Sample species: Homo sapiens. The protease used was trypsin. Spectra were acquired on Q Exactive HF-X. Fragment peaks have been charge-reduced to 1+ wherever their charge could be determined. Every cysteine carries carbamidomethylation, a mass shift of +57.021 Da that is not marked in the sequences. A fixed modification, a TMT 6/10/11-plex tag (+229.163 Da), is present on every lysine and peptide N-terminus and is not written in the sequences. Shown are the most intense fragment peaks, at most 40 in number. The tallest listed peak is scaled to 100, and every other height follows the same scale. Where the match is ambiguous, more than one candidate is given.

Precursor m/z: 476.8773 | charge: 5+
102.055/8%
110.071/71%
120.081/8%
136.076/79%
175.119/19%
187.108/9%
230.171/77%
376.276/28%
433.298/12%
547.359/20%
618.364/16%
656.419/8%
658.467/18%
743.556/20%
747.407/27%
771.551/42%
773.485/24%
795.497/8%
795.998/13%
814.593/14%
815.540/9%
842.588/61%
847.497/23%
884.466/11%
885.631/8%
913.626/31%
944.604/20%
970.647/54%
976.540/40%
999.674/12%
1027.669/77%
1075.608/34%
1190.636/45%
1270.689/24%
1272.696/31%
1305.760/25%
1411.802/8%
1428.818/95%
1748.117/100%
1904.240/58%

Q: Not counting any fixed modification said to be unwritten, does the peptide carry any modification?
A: None.

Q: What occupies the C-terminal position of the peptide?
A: Arginine, R.

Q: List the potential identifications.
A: KALAAGGYDVEKNNSR
Match probability: 99%
Next best: none

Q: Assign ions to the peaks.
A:
y(1): 175.119
y(5): 847.497
y(6): 976.540
y(7): 1075.608
y(8): 1190.636
b(2): 658.467
b(3): 771.551
b(4): 842.588
b(5): 913.626
b(6): 970.647
b(7): 1027.669
b(9): 1305.760
a(3): 743.556
a(4): 814.593
a(5): 885.631
a(7): 999.674
immonium E: 102.055
immonium Y: 136.076
intact tag: 230.171